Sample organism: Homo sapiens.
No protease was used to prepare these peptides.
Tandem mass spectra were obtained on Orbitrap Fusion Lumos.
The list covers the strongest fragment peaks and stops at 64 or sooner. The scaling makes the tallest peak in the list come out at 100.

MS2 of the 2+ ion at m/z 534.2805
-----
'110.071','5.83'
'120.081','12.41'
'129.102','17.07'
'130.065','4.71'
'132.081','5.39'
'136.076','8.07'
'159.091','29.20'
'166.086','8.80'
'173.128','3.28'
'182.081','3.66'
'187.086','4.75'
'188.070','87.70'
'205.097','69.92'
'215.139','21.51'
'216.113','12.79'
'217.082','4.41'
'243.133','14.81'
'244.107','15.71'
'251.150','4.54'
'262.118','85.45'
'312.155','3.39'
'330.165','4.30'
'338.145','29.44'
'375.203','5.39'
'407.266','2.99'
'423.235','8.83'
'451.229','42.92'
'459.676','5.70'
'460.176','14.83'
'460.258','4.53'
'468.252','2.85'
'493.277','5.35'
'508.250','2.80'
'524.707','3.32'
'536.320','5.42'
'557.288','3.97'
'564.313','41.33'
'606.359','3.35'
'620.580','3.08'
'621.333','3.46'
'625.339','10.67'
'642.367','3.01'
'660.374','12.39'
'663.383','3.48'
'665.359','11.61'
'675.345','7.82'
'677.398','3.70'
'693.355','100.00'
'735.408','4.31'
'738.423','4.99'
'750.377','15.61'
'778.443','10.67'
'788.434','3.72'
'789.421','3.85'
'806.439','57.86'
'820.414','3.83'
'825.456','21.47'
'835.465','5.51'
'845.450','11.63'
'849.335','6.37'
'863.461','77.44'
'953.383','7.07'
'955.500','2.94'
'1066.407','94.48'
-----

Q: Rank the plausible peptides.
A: AEHLLELGW
Probability: 99%

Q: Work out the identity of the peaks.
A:
immonium H 110.071
immonium W 159.091
y1-H2O 187.086
y1 205.097
internal LE-CO 215.139
internal LE 243.133
y2-H2O 244.107
internal HL 251.150
y2 262.118
b3 338.145
y3 375.203
a4 423.235
b4 451.229
internal EHLL 493.277
a5 536.320
b5 564.313
a6 665.359
b6-H2O 675.345
b6 693.355
a7 778.443
b7-H2O 788.434
b7 806.439
a8 835.465
b8-H2O 845.450
b8 863.461

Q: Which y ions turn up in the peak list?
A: y1, y2 and y3.